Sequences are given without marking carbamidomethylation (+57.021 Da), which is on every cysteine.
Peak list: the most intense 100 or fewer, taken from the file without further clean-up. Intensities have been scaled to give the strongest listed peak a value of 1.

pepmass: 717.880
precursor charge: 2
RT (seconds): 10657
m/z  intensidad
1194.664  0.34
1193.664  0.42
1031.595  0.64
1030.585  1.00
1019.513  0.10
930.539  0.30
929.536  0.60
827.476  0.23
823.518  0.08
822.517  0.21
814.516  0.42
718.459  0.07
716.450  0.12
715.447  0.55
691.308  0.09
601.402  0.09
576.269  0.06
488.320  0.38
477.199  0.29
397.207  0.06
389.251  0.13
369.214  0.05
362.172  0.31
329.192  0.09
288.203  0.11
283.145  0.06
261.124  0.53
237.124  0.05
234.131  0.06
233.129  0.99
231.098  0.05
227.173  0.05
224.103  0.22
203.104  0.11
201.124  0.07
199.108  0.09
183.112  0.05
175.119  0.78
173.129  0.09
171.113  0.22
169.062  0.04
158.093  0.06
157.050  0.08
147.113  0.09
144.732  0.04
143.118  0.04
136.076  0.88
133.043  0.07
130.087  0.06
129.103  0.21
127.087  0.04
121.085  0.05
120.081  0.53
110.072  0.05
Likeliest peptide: (+43.01)-TPYTDVNIVTIR [strong]
Formula: C63H103N17O21; Calculated monoisotopic mass: 1433.7514 Da; Bond coverage: 10 of 11; Protein: Isocitrate dehydrogenase [NAD] subunit alpha, mitochondrial (IDH3A, P50213); Protein positions: 135-146; Organism: Homo sapiens; Observed mass: 1433.745 Da
Assignments: 136.08 [imm Y]; 158.09 [y1-17]; 173.13 [VT-28 internal]; 175.12 [y1]; 183.11 [VT-18 internal]; 201.12 [VT internal]; 224.10 [b2-18]; 233.13 [PY-28 internal]; 234.13 [PY-28 internal isotope]; 261.12 [PY internal]; 288.20 [y2]; 362.17 [PYT internal]; 389.25 [y3]; 477.20 [PYTD internal]; 488.32 [y4]; 576.27 [PYTDV internal]; 601.40 [y5]; 715.45 [y6]; 716.45 [y6 isotope]; 814.52 [y7]; 929.54 [y8]; 930.54 [y8 isotope]; 1030.59 [y9]; 1031.60 [y9 isotope]; 1193.66 [y10]; 1194.66 [y10 isotope]

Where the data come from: The biological material was derived from Homo sapiens. Experimental condition: strain: HEK293T; material: cells; method: Q Exactive, data-dependent MS/MS. The digestion used trypsin. MS2 fragmentation method: HCD.